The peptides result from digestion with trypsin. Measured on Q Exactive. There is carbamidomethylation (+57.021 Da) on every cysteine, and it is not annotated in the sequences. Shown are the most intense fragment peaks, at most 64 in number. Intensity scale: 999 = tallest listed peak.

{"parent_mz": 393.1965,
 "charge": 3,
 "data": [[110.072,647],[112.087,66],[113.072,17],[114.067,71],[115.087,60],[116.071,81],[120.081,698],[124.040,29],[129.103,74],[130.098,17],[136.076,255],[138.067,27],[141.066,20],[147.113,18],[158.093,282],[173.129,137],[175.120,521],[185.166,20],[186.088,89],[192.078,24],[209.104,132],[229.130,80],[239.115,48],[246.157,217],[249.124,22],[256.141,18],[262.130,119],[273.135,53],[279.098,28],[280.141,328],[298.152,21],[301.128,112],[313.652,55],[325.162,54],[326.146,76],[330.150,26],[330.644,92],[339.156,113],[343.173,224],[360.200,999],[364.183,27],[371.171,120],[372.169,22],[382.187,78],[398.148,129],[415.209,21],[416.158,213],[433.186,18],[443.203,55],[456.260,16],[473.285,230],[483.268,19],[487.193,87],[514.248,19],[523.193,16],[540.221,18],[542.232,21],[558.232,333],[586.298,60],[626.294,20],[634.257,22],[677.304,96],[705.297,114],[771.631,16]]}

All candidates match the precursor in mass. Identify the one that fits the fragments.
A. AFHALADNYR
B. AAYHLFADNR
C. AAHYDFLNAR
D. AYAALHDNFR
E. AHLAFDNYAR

Option: C; peptide: AAHYDFLNAR. Matches (b and y ions) = 1 for A, 2 for B, 8 for C, 1 for D and 4 for E.

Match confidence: 0.98
Matched peaks:
110.072 imm H
112.087 imm R-NH3
115.087 a2
120.081 imm F
136.076 imm Y
158.093 y1-NH3
175.120 y1
186.088 int. NA
209.104 int. AH
229.130 y2-NH3
246.157 y2
262.130 b3-H2O
273.135 int. HY-CO
279.098 int. YD
280.141 b3
301.128 int. HY
343.173 y3-NH3
360.200 y3
372.169 int. AHY
415.209 a4
416.158 int. HYD
443.203 b4
456.260 y4-NH3
473.285 y4
487.193 int. AHYD
540.221 b5-H2O
558.232 b5
677.304 a6
705.297 b6